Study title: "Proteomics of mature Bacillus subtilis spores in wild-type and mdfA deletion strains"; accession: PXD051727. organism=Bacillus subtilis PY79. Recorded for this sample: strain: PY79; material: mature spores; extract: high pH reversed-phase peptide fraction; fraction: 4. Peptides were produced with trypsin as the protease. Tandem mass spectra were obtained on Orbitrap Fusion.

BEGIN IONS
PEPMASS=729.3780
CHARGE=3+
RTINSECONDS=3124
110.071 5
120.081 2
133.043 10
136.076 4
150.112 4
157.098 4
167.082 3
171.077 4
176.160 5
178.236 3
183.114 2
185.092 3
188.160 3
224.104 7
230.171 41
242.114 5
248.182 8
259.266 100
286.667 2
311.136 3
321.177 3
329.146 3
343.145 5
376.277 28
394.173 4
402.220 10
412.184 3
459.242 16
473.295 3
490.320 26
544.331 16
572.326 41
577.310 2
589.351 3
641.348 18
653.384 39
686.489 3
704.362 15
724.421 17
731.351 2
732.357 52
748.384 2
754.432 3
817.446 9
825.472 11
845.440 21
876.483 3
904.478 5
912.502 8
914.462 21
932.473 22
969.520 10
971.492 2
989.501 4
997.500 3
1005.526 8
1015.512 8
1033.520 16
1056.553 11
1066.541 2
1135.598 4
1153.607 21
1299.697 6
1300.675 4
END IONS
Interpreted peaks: 133.04 (imm(C(cam))) | 136.08 (imm(Y)) | 157.10 (int. PS-CO) | 167.08 (int. PS-H2O) | 185.09 (int. PS) | 224.10 (int. PSG-H2O) | 230.17 (whole tag) | 242.11 (int. PSG) | 329.15 (int. PSGS) | 376.28 (y1) | 402.22 (b2) | 459.24 (b3) | 473.30 (y2-NH3) | 490.32 (y2) | 544.33 (a4) | 572.33 (b4) | 577.31 (y9++) | 653.38 (y3) | 704.36 (a5) | 724.42 (y4) | 732.36 (b5) | 817.45 (a6) | 825.47 (y5) | 845.44 (b6) | 904.48 (a7) | 912.50 (y6) | 914.46 (b7-H2O) | 932.47 (b7) | 969.52 (y7) | 1005.53 (a8) | 1015.51 (b8-H2O) | 1033.52 (b8) | 1056.55 (y8) | 1135.60 (y9-H2O) | 1153.61 (y9)
Top candidate: [TMT6plex]-GDGLC[Carbamidomethyl]LSTPSGSTAYNK[TMT6plex] (0.99)
Formula: C87[13C]8H154N22[15N]2O32S
Precursor error: +1.4 ppm
Matched intensity: 71%
Bonds covered: 15 of 16
Source protein: NAD kinase 1 (ppnKA, O31612)
Location: 149-165
Precursor neutral mass: 2185.112 Da